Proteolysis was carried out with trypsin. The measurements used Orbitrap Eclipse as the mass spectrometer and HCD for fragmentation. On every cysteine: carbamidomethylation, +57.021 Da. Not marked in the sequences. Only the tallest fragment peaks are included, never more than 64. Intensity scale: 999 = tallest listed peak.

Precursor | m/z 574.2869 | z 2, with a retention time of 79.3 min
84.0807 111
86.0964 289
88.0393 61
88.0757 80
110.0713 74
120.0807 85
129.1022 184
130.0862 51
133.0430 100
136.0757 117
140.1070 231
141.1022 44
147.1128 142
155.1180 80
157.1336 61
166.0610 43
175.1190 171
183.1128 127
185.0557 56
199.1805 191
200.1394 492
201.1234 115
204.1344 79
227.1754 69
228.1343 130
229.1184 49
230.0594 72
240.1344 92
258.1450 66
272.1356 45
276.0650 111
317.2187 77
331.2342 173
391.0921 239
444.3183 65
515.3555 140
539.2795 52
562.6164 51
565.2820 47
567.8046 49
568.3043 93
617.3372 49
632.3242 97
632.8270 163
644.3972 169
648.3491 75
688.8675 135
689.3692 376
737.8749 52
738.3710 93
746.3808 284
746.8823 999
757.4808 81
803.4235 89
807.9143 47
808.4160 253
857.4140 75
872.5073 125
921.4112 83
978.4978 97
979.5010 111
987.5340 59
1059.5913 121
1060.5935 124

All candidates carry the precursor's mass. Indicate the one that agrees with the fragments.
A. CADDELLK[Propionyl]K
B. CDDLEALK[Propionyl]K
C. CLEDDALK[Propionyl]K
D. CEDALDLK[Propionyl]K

(B)

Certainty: 90%
Interpreted peaks: 147.1128 -> y1, 331.2342 -> y2, 444.3183 -> y3, 515.3555 -> y4, 644.3972 -> y5, 757.4808 -> y6, 872.5073 -> y7, 987.5340 -> y8, 276.0650 -> b2, 391.0921 -> b3, 129.1022 -> y1-H2O, 130.0862 -> y1-NH3, 133.0430 -> a1, 565.2820 -> precursor-H2O^2, 84.0807 -> imm(K-NH3), 86.0964 -> imm(L/I), 88.0393 -> imm(D)